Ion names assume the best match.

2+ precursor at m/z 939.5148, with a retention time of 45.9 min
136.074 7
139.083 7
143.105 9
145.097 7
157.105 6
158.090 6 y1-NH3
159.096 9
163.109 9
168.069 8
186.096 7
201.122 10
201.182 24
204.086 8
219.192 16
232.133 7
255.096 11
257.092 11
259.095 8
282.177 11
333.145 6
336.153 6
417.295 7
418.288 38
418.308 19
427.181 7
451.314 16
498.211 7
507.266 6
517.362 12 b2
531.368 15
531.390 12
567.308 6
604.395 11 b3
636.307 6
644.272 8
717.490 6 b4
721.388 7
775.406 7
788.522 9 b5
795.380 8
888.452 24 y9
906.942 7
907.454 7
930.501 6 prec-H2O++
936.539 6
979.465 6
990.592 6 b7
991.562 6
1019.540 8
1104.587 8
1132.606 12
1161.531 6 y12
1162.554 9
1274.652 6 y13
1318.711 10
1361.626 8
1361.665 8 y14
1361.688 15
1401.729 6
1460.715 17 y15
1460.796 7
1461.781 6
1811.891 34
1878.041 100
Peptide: (itraq8)-LVSIASDINGSLGDGR
Reliability: very likely
Modified residues: an iTRAQ 8-plex tag on the N-terminus
Theoretical neutral mass: 1877.0161 Da
Bond coverage: 6 of 15
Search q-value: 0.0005
Protein: E1 ubiquitin-activating enzyme (Ahy_A07g032472, A0A445C6Y4)
Position in protein: 491-506
Species: Arachis hypogaea
Precursor neutral mass: 1877.015 Da
Order not shown by the fragments: S6-D7, I8-R16

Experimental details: Sample from Arachis hypogaea. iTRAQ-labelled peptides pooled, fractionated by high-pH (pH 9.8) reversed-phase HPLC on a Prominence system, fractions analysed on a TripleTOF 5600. Recorded for this sample: run type: fraction series; material: shell; extract: high-pH reversed-phase peptide fraction; itraq channels: mixed treatment conditions. The proteins were cleaved with trypsin. For these measurements the instrument was TripleTOF 5600.